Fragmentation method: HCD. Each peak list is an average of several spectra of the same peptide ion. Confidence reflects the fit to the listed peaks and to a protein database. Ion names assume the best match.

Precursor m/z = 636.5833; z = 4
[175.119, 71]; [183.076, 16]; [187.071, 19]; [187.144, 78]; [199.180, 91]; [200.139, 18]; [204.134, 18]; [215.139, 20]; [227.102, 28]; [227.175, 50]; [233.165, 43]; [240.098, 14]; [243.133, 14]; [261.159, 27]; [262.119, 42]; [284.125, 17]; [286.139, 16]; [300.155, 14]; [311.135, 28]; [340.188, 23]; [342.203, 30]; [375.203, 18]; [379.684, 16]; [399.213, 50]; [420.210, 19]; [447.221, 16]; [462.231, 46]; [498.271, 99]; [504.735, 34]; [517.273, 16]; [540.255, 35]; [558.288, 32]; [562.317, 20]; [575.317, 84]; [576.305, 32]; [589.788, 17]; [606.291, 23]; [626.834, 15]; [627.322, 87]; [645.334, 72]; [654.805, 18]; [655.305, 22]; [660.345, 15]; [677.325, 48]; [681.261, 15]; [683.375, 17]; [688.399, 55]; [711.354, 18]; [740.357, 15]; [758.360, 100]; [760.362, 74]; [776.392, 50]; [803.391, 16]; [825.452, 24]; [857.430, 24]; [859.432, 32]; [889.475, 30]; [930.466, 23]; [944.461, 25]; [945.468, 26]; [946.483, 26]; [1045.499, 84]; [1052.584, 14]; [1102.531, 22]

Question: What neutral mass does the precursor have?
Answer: Taking the proton mass 1.00728 off the m/z and then multiplying by 4 gives 2542.304 Da.

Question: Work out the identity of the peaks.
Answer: y1 (175.119), b2 (187.071), internal DAV (286.139), internal VLE (342.203), b7^2 (447.221), y4 (462.231), b8^2 (504.735), b9^2 (540.255), y5-17 (558.288), y11^2 (562.317), y5 (575.317), b10^2 (589.788), y12^2 (626.834), y13^2 (683.375), y6 (688.399), b15^2 (803.391), y7 (825.452), y10 (1052.584)

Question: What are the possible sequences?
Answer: ADWQVRHDAVLEAGGLHIIGTER
Estimated confidence: almost certain, 99%